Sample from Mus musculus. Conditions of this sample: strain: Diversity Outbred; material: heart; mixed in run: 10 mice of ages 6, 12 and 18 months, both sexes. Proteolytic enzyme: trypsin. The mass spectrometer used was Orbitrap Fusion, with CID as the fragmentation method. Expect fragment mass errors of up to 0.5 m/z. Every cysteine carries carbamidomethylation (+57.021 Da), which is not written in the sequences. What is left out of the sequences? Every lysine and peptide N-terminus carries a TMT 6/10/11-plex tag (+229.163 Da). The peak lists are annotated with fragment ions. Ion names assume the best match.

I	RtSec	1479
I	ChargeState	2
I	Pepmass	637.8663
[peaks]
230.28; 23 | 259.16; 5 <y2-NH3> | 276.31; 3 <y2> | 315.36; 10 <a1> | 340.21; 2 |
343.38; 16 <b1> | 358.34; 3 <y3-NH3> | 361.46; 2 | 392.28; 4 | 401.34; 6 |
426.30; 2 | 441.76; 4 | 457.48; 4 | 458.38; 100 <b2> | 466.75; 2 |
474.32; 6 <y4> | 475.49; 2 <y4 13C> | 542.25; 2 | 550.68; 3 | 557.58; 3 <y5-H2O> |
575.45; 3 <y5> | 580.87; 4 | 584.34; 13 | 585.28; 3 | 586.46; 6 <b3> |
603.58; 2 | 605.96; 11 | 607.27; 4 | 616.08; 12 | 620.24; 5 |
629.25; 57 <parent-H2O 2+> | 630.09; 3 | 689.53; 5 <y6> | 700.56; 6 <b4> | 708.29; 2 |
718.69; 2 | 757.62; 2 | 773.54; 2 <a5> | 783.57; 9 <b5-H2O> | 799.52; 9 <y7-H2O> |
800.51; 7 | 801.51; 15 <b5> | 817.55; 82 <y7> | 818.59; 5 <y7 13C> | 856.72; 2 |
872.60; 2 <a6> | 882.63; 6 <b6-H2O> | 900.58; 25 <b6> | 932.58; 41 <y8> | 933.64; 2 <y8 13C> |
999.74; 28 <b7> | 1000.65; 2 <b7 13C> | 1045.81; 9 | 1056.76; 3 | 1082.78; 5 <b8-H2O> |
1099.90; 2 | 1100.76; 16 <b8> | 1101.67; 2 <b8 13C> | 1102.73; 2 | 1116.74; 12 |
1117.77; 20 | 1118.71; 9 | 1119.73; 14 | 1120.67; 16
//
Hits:
1. IDQNTVVTR (0.99)
Modifications: only the fixed ones
Calculated monoisotopic mass: 1273.7193 Da
Error: -1.0 ppm
Intensity explained: 69%
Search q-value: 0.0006
From protein: Microtubule-associated tumor suppressor candidate 2 homolog (Mtus2, Q3UHD3)
Order taken from the database: none